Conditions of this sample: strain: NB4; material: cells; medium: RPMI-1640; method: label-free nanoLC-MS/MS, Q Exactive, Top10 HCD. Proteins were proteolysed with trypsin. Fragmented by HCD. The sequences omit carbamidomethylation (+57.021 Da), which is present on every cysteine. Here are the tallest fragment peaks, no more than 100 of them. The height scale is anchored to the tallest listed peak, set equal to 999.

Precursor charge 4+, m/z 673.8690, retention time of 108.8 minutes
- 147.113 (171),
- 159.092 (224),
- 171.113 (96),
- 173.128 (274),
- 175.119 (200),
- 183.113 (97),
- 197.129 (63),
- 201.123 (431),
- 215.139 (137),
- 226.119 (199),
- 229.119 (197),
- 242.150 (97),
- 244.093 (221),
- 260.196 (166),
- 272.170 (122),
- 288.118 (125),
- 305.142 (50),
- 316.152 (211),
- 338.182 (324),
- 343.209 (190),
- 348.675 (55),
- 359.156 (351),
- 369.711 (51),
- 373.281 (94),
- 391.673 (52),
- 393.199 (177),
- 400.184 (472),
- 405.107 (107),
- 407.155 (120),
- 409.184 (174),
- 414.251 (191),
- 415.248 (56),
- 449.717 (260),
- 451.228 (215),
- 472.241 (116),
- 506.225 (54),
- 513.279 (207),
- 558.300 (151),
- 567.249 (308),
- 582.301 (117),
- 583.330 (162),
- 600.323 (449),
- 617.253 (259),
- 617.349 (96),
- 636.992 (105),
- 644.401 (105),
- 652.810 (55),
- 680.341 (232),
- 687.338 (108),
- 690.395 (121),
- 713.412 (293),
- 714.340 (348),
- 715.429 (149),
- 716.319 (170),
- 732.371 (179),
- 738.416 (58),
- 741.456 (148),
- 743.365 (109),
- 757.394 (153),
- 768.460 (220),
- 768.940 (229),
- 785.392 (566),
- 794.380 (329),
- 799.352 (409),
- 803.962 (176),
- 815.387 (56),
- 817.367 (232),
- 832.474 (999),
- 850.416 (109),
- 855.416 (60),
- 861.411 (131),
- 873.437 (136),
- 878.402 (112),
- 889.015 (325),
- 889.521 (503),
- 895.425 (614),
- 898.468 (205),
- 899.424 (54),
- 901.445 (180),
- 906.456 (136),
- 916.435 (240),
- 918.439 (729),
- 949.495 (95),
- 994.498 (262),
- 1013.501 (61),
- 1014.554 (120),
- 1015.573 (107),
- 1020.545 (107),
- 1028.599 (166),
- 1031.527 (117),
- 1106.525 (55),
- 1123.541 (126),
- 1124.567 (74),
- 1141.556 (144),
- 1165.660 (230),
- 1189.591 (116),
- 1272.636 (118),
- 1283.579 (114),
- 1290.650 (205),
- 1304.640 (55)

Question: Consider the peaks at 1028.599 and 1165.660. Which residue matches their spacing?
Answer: Observed 137.061, residue mass 137.059, matched to histidine (H).

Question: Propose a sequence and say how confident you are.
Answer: (carb)-SKDDQVTVIGAGVTLHEALAAAELLK [confident, 99%]

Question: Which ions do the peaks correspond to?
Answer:
- y1, 147.113
- y2, 260.196
- y3, 373.281
- y6, 644.401
- y7, 715.429
- y10, 1028.599
- y11, 1165.660
- y11 2+, 583.330
- y13 2+, 690.395
- y16 2+, 803.962
- y17 2+, 832.474
- y18 2+, 889.015
- b5, 617.253
- b6, 716.319
- b7, 817.367
- b7 2+, 409.184
- b8, 916.435
- b7-H2O, 799.352
- b7-H2O 2+, 400.184
- b8-NH3, 899.424
- b8-H2O 2+, 449.717
- IGA internal, 242.150
- KDD internal, 359.156
- LHEA internal, 451.228
- y18 2+ isotope, 889.521

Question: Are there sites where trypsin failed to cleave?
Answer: Yes; the enzyme missed 1, after K2.

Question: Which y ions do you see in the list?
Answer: y1, y2, y3, y6, y7, y10, y11, y13, y16, y17 and y18.

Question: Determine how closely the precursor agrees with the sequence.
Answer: Using the theoretical m/z of 673.8684, one obtains an error of +1.0 ppm.